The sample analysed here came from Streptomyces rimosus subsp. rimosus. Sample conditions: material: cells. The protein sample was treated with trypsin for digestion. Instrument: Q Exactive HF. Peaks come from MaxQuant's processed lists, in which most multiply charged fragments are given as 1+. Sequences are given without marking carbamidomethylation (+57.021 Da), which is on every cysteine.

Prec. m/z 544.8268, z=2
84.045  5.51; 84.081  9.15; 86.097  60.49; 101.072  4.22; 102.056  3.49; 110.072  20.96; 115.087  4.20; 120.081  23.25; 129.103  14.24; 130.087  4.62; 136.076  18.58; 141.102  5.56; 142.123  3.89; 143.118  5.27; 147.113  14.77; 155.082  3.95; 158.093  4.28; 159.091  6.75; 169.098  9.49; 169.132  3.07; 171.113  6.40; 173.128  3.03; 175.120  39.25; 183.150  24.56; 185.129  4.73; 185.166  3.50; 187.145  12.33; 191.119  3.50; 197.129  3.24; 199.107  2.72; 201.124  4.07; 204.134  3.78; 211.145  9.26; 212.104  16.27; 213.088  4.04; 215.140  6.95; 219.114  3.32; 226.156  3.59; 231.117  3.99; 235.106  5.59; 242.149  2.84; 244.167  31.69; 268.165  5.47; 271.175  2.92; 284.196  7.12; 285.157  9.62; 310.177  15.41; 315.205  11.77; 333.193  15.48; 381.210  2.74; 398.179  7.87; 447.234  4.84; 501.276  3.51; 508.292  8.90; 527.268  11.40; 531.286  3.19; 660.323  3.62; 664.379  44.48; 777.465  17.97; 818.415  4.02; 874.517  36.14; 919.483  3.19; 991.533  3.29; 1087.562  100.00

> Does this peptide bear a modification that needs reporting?
None.

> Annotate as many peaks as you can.
- 86.097: imm(L/I)
- 136.076: imm(Y)
- 158.093: y(1)-NH3
- 175.120: y(1)
- 187.145: a(2)
- 197.129: b(2)-H2O
- 215.140: b(2)
- 268.165: internal PLG
- 284.196: a(3)
- 508.292: y(4)
- 664.379: y(6)
- 777.465: y(7)
- 874.517: y(8)

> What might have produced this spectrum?
LTPLGVYAVR, probability 0.99

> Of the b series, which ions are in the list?
b2.